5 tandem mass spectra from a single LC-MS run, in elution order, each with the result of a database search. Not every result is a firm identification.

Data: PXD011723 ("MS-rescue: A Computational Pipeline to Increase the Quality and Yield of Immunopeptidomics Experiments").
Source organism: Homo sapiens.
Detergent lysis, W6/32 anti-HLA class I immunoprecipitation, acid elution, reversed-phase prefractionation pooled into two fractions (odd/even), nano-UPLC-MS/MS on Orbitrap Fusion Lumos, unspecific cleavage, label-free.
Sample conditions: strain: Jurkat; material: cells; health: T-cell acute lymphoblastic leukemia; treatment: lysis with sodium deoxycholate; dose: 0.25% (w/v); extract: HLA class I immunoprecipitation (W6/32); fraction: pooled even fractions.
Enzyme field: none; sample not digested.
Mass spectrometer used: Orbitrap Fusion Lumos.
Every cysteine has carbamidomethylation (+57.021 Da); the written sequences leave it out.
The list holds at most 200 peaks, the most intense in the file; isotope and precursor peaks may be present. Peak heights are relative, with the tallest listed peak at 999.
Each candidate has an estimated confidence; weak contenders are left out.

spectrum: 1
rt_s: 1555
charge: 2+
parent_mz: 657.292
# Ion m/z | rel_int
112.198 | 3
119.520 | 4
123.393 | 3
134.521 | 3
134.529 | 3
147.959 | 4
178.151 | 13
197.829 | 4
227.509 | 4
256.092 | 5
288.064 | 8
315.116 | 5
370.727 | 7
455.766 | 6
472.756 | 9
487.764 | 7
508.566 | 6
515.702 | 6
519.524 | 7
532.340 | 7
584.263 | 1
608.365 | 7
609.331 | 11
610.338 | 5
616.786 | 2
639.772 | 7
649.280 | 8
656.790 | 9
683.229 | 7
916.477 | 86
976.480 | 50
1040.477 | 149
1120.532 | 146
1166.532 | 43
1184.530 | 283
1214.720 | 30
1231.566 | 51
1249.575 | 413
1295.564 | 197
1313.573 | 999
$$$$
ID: no peptide assigned

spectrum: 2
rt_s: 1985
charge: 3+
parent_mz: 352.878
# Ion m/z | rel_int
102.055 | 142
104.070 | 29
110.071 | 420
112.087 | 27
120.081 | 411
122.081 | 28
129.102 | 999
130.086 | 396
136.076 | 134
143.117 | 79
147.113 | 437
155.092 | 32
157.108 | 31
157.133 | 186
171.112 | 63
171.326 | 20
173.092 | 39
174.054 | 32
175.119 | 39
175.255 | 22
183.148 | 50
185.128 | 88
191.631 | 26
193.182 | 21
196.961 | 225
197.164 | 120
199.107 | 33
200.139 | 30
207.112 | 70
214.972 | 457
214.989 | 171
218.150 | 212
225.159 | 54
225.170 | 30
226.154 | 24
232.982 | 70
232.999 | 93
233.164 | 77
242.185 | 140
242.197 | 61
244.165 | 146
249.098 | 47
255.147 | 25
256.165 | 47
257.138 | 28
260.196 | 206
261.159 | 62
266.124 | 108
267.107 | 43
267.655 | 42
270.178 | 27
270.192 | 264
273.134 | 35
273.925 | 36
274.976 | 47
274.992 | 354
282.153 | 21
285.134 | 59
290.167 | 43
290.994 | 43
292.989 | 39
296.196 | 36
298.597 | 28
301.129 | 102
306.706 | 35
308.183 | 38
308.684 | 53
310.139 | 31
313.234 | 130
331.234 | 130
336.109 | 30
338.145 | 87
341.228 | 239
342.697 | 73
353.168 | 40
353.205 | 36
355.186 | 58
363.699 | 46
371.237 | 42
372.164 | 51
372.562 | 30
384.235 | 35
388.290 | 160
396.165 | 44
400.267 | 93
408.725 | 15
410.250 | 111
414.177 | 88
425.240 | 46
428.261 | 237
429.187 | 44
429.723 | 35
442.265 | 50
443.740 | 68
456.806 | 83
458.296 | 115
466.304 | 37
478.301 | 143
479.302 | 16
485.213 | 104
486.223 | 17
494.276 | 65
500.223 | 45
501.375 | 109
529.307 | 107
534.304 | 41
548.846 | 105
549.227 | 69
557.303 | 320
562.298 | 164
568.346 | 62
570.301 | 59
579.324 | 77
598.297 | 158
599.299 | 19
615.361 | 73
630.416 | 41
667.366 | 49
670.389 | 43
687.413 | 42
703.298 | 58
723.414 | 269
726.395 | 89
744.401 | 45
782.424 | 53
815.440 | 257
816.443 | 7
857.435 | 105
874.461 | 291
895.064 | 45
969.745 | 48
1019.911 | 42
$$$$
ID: KLAEHFLAK 0.99
Matched peaks: 102.055 -> E immonium; 110.071 -> H immonium; 120.081 -> F immonium; 129.102 -> y1-H2O; 130.086 -> y1-NH3; 147.113 -> y1; 200.139 -> y2-H2O; 218.150 -> y2; 225.159 -> b2-NH3; 242.185 -> b2; 290.167 -> b5++; 296.196 -> b3-NH3; 308.183 -> y5++; 331.234 -> y3; 338.145 -> internal-AEH; 355.186 -> b6-NH3++; 363.699 -> b6++; 396.165 -> internal-EHF-H2O; 414.177 -> internal-EHF; 425.240 -> b4-NH3; 442.265 -> b4; 478.301 -> y4; 479.302 -> y4 isotope; 485.213 -> internal-AEHF; 562.298 -> b5-NH3; 579.324 -> b5; 615.361 -> y5; 726.395 -> b6; 744.401 -> y6; 815.440 -> y7; 816.443 -> y7 isotope
Likely co-fragmented peptide: RIASELKLK (3+), giving 260.196 -> y2; 270.192 -> b2; 341.228 -> b3; 388.290 -> y3; 428.261 -> b4; 501.375 -> y4; 557.303 -> b5; 630.416 -> y5; 670.389 -> b6

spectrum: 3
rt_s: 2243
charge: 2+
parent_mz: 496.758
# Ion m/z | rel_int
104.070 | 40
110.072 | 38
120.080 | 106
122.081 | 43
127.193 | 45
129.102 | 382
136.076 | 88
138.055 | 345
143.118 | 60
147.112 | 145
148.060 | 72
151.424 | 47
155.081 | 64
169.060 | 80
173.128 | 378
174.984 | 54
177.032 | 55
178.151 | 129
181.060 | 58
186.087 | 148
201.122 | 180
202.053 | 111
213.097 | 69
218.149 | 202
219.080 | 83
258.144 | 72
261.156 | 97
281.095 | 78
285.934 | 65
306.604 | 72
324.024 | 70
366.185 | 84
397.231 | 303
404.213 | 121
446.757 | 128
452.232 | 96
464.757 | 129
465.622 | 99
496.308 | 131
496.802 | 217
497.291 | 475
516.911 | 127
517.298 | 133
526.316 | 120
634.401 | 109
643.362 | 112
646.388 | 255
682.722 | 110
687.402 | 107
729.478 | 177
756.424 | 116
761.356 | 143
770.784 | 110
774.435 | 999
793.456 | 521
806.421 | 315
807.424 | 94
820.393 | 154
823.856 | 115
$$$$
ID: AM(ox)SGLIADAK 0.99
Matched peaks: 129.102 -> y1-H2O; 147.112 -> y1; 155.081 -> b2-CH4SO; 201.122 -> y2-NH3; 218.149 -> y2; 219.080 -> b2; 258.144 -> internal-SGL; 404.213 -> y4; 452.232 -> y9-H2O++; 464.757 -> p-CH4SO++; 517.298 -> y5; 687.402 -> y7; 756.424 -> y8-H2O; 774.435 -> y8

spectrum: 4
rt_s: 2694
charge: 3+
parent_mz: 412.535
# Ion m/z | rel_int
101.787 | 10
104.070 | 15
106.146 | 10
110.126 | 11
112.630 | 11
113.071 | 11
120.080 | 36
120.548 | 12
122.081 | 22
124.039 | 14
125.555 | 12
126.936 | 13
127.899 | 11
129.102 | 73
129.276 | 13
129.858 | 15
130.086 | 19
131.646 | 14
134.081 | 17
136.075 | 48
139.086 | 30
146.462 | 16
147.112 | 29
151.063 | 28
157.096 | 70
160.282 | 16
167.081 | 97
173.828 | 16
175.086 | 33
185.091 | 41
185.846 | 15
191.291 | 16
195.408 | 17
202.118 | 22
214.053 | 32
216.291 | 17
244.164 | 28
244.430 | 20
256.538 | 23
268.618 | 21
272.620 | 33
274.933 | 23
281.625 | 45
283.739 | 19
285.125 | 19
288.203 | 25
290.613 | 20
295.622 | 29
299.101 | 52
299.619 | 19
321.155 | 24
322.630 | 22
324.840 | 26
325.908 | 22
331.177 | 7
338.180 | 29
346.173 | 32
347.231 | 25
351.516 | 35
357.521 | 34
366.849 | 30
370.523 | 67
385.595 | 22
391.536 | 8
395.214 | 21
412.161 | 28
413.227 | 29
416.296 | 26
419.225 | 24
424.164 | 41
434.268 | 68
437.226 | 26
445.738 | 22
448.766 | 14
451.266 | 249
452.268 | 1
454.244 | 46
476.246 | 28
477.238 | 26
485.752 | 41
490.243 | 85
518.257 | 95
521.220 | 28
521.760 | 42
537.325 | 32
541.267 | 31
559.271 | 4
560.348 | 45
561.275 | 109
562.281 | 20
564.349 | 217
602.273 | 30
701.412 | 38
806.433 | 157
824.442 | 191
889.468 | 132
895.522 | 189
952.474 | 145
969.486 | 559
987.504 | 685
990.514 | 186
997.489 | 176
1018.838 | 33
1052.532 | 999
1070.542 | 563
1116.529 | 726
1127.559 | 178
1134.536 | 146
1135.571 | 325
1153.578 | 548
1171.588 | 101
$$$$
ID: not identified

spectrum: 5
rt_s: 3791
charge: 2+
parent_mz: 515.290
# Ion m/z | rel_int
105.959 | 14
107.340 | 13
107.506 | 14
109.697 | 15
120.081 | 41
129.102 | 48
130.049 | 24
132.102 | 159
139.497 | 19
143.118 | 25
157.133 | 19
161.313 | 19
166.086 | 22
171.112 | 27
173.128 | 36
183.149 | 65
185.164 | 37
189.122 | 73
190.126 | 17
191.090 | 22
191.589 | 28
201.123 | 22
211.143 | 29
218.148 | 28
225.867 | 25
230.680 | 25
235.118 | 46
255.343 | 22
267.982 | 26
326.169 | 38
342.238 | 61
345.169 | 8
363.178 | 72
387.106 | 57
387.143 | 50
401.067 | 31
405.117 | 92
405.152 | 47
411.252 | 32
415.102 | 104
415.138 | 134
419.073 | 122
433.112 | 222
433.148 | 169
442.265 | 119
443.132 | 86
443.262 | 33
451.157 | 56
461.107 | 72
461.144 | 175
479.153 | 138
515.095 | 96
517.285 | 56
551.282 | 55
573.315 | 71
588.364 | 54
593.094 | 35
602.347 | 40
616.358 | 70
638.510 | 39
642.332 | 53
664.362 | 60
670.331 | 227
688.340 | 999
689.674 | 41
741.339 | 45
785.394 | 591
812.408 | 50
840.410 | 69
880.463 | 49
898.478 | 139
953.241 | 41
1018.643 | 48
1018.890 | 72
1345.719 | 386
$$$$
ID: HPQPIDPLL 0.90
Matched peaks: 132.102 -> y1; 235.118 -> b2; 326.169 -> internal-PID; 342.238 -> y3; 345.169 -> b3-H2O; 363.178 -> b3; 551.282 -> internal-PQPID; 573.315 -> b5; 670.331 -> b6-H2O; 688.340 -> b6; 785.394 -> b7; 880.463 -> b8-H2O; 898.478 -> b8